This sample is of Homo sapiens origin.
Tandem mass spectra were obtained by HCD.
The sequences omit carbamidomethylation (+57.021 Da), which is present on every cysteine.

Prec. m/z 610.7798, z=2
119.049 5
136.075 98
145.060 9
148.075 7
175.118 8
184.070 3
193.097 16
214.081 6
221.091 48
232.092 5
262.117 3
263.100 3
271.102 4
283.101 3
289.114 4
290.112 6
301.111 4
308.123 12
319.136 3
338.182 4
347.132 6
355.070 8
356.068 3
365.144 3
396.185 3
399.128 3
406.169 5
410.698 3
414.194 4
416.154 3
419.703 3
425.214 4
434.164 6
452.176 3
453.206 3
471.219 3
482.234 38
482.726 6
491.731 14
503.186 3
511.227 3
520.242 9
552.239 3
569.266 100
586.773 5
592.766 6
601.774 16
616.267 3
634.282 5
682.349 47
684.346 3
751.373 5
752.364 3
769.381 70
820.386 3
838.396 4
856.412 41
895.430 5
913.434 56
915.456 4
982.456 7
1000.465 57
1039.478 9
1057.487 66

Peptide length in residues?
Length: 12 residues.

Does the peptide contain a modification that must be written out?
No.

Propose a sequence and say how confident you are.
YGSGSSLSGSYR
Estimated confidence: confident
Next best: none found

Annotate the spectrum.
569.266 y5
136.075 imm(Y)
769.381 y7
1057.487 y11
1000.465 y10
913.434 y9
221.091 b2
682.349 y6
856.412 y8
482.234 y4
193.097 a2
601.774 prec-H2O++
491.731 y10-H2O++
308.123 b3
520.242 y11-H2O++
1039.478 y11-H2O
145.060 GS internal
175.118 y1
982.456 y10-H2O
214.081 SGS-H2O internal
347.132 b4-H2O
290.112 b3-H2O
434.164 b5-H2O
232.092 SGS internal
634.282 b7-H2O
751.373 y7-H2O
895.430 y9-H2O
425.214 y3
838.396 y8-H2O
289.114 GSGS internal
338.182 y2
365.144 b4
552.239 y5-NH3
419.703 y8-H2O++
452.176 b5

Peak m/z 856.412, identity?
The signal at m/z 856.412 corresponds to y8, namely the last 8 residues (SSLSGSYR), charge 1+.

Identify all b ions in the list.
b2, b3, b4 and b5.

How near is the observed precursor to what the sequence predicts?
The mass error is -1.5 ppm, as the calculated m/z is 610.7807.

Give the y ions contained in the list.
y1, y2, y3, y4, y5, y6, y7, y8, y9, y10 and y11.